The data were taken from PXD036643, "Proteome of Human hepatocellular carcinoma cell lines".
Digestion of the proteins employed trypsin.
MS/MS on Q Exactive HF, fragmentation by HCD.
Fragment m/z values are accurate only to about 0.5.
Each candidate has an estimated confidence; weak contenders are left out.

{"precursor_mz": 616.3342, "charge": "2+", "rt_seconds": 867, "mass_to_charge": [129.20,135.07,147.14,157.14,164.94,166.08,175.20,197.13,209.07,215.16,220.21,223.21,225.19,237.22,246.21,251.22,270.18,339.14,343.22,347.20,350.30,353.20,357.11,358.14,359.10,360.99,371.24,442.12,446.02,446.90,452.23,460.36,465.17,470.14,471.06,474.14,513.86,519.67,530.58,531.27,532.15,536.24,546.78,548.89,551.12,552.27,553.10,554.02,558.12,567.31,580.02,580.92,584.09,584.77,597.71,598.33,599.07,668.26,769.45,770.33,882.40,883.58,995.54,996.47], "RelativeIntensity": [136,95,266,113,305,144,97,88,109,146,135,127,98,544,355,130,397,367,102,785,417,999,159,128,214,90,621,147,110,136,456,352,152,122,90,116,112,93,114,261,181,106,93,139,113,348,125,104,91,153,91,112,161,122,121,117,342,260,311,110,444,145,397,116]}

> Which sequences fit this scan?
VHLLTHGGGQGR, probability 99%

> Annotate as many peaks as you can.
- y1-H2O, 157.14
- y1, 175.20
- a2, 209.07
- y2-NH3, 215.16
- b2, 237.22
- y3-NH3, 343.22
- b3, 350.30
- y5, 474.14
- y6, 531.27
- y7, 668.26
- y8, 769.45
- y8 13C, 770.33
- y9, 882.40
- y9 13C, 883.58
- y10, 995.54
- y10 13C, 996.47

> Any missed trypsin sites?
Zero.

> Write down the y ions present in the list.
y1, y5, y6, y7, y8, y9 and y10.

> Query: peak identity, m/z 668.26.
Ion: y7. m/z: 668.26. Corresponds to the last 7 residues (HGGGQGR), charge 1+.

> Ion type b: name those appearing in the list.
b2 and b3.